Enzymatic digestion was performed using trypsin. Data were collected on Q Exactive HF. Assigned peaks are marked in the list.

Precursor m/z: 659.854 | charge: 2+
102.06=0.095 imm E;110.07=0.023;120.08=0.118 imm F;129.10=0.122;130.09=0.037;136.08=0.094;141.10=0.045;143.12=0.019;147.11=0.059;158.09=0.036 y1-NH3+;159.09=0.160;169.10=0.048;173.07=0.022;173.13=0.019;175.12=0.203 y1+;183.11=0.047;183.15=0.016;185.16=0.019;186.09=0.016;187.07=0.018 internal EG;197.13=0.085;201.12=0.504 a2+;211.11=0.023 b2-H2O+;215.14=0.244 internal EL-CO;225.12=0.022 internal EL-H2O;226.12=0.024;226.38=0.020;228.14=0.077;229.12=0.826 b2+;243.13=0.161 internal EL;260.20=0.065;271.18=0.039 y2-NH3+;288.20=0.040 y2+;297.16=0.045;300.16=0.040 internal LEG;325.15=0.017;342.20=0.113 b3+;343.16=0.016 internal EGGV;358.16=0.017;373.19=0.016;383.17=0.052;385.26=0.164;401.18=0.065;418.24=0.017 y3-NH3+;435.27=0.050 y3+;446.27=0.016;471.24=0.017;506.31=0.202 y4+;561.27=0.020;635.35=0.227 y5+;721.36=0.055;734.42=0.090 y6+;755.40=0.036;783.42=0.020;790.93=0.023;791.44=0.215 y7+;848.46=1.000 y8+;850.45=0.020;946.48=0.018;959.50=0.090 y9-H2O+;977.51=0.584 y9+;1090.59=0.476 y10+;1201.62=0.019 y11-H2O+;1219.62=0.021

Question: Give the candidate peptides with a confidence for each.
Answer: {"VELEGGVEAFIR": 0.99}

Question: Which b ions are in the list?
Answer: b2 and b3.

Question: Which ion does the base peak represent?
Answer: mz=848.46; ion=y8+; description=the last 8 residues (GGVEAFIR), charge 1+

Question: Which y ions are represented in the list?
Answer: y1, y2, y3, y4, y5, y6, y7, y8, y9 and y10.